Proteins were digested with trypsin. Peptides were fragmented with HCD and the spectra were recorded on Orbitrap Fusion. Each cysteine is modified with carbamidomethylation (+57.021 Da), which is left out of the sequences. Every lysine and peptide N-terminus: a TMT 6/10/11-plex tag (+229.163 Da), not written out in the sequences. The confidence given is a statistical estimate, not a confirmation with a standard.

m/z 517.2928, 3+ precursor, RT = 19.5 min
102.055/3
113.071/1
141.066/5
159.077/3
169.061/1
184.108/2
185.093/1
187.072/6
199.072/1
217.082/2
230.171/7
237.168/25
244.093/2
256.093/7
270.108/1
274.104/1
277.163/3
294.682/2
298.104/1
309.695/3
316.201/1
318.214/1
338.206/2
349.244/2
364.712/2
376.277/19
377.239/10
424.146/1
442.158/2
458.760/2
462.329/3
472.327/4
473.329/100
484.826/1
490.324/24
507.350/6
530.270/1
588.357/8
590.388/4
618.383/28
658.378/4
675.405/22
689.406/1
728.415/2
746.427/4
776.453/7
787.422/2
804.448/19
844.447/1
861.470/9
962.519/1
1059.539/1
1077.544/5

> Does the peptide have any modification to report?
The answer is no.

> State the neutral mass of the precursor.
Result 1548.857 Da; calc: (m/z − 1.00728) × 3.

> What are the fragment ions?
376.277 y1, 473.329 y2, 237.168 y2^2, 588.357 y3, 294.682 y3^2, 689.406 y4, 746.427 y5, 377.239 b1, 490.324 b2, 618.383 b3, 675.405 b4, 804.448 b5, 861.470 b6, 962.519 b7, 1077.544 b8, 728.415 y5-H2O, 364.712 y5-H2O^2, 658.378 b4-NH3, 787.422 b5-NH3, 844.447 b6-NH3, 1059.539 b8-H2O, 349.244 a1, 462.329 a2, 590.388 a3, 776.453 a5, 141.066 int. GT-H2O, 159.077 int. GT, 169.061 int. GE-H2O, 187.072 int. GE, 199.072 int. TD-H2O, 217.082 int. TD, 244.093 int. GEG, 256.093 int. GTD-H2O, 274.104 int. GTD, 102.055 imm(E), 230.171 whole tag

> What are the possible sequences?
1) FLQGEGTDPK [99%]

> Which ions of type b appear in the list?
b1, b2, b3, b4, b5, b6, b7 and b8.